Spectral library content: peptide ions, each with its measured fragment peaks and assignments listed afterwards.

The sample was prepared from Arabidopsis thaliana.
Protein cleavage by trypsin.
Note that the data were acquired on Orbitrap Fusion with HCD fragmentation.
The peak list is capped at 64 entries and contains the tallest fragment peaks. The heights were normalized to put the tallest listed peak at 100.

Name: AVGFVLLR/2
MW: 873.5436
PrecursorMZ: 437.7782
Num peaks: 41
78.269 3
78.275 2
86.096 3 immonium L/I
112.086 1 immonium R-NH3
120.080 7 immonium F
143.117 88 a2
143.130 2
157.097 2 int VG
158.092 2 y1-NH3
171.112 22 b2
175.119 15 y1
177.102 8 int GF-CO
181.620 2
181.639 2
199.179 2 int LL-CO
205.097 5 int GF
213.159 2 int VL
219.150 2 int FV-CO
227.175 3 int LL
228.134 6 b3
247.143 1 int FV
259.144 2
271.176 5 y2-NH3
273.159 2
288.203 3 y2
304.165 16 int VGF
314.150 1
347.210 2 a4
357.716 1
375.202 1 b4
384.260 4 y3-NH3
401.287 12 y3
407.252 4
417.249 5 int GFVL
483.325 1 y4-NH3
500.355 24 y4
647.424 6 y5
687.421 2 y6-NH3
704.444 100 y6
803.508 2 y7
878.892 1
Estimated probability: 99%